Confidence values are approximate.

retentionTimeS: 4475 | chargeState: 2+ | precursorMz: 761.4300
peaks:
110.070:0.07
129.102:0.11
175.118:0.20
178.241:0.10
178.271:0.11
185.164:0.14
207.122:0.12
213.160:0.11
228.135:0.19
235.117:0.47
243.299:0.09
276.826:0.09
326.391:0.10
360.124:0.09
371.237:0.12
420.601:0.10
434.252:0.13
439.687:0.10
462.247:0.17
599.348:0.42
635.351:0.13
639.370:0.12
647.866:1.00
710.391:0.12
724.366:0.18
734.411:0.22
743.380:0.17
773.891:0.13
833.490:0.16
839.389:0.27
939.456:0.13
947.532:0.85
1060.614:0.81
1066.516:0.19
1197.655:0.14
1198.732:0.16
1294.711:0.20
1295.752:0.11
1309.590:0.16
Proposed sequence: LNPHINVVTYPVR [99%]
Chemical formula: C70H112N20O18
Error: -0.6 ppm
Share of listed intensity explained: 65%
Bonds covered: 9 of 12
Observed mass: 1520.845 Da
Marked peaks: 110.07 is immonium H, 175.12 is y1, 207.12 is int(PH-CO), 228.14 is b2, 235.12 is int(PH), 371.24 is y3, 434.25 is a4, 462.25 is b4, 599.35 is y10++, 635.35 is y5, 647.87 is y11++, 734.41 is y6, 833.49 is y7, 947.53 is y8, 1060.61 is y9, 1197.66 is y10, 1294.71 is y11

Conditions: Experimental condition: organism: Saccharomyces cerevisiae. The digestion used trypsin. Fragmentation was done with HCD.